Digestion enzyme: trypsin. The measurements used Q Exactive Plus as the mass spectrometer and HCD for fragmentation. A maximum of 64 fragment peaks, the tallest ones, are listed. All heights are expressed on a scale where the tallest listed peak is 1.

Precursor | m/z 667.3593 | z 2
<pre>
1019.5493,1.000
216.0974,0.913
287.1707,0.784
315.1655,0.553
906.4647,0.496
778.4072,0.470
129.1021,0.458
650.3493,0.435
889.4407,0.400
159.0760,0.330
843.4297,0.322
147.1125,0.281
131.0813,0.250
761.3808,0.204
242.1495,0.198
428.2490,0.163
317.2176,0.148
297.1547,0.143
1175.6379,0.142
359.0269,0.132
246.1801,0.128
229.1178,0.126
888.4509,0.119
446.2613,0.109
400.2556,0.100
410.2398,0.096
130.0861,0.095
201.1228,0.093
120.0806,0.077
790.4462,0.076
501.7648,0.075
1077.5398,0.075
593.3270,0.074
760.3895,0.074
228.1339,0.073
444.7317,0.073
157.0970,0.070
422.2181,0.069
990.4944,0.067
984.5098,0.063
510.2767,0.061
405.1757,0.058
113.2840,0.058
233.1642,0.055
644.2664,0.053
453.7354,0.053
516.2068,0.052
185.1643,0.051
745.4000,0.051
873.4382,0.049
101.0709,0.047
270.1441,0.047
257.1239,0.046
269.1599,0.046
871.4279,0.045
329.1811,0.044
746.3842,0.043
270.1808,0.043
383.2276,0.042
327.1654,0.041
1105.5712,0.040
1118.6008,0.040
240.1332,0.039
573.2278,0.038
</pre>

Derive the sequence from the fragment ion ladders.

The neutral mass of the precursor (m/z 667.3593, 2+) is 1332.704 Da.

y ladder, read from the C-terminal end, beginning with water plus a proton (19.018):
y1 147.1125: +128.0947 = K
y2 246.1801: +99.0676 = V
y3 317.2176: +71.0375 = A
y4 446.2613: +129.0437 = E
y5 593.3270: +147.0657 = F
y6 650.3493: +57.0223 = G
y7 778.4072: +128.0579 = Q
y8 906.4647: +128.0575 = Q
y9 1019.5493: +113.0846 = L/I
y? 1175.6379: +156.0886 = a gap that may be R, or G + V (this step gives no order)
Delta (MH+ - last y): 158.07 = a gap that may be A + S, or G + T (this step gives no order)

The b ladder begins at 1.007 (a proton) and is read from the N-terminus:
b2 159.0760: +158.0687 = a gap that may be A + S, or G + T (this step gives no order)
b3 216.0974: +57.0214 = G
b4 315.1655: +99.0681 = V
b5 428.2490: +113.0835 = L/I
b? 888.4509: +460.2019 = an unresolved gap

What the steps support is <158.0687>GVLQQGFEAVK; they leave the rest open. Leu and Ile weigh the same, so both are written L.

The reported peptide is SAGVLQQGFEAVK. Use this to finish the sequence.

158.0687 Da is SA, whose residues add up to 158.069.
Its calculated mass is 1332.704 Da, and the precursor gives 1332.704.

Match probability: 0.99
Annotation: 147.1125 is y1, 246.1801 is y2, 317.2176 is y3, 446.2613 is y4, 593.3270 is y5, 650.3493 is y6, 778.4072 is y7, 906.4647 is y8, 453.7354 is y8^2, 1019.5493 is y9, 510.2767 is y9^2, 1175.6379 is y11, 159.0760 is b2, 216.0974 is b3, 315.1655 is b4, 428.2490 is b5, 888.4509 is b9, 129.1021 is y1-H2O, 130.0861 is y1-NH3, 760.3895 is y7-H2O, 761.3808 is y7-NH3, 889.4407 is y8-NH3, 444.7317 is y8-H2O^2, 501.7648 is y9-NH3^2, 297.1547 is b4-H2O, 410.2398 is b5-H2O, 871.4279 is b9-NH3, 131.0813 is a2, 287.1707 is a4, 400.2556 is a5, 157.0970 is GV internal, 228.1339 is AGV internal, 242.1495 is LQ internal, 257.1239 is QQ internal, 270.1808 is GVL internal, 405.1757 is GFEA internal, 101.0709 is imm(Q), 120.0806 is imm(F)